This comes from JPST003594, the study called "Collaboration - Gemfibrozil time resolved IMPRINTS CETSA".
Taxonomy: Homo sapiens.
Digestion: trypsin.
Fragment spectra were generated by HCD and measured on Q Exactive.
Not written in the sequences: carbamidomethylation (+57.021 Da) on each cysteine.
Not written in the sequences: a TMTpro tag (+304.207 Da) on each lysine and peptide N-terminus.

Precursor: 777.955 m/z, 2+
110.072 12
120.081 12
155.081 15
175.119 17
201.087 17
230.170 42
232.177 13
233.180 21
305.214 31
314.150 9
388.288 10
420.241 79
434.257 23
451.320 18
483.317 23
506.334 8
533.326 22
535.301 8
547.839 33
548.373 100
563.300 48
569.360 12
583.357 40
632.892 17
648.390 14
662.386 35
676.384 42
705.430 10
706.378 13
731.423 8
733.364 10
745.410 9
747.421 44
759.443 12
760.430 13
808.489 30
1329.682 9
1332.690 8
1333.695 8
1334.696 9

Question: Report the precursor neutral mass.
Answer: A neutral mass of 1553.895 Da follows from (m/z − 1.00728) × 2.

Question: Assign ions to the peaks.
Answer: 451.320 = y1 +K, 548.373 = y2 +P, 808.489 = y4 +PY, 434.257 = b1 +E, 563.300 = b2 +E, 676.384 = b3 +L, 747.421 = b4 +A, 535.301 = a2, 648.390 = a3, 305.214 = intact tag

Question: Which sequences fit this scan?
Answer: EELAPYPK
Probability: 99%
Also possible: -

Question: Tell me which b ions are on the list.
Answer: b1, b2, b3 and b4.

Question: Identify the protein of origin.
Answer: Polyglutamine-binding protein 1 (PQBP1, O60828), residues 182 to 189.

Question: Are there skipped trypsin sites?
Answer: No, none.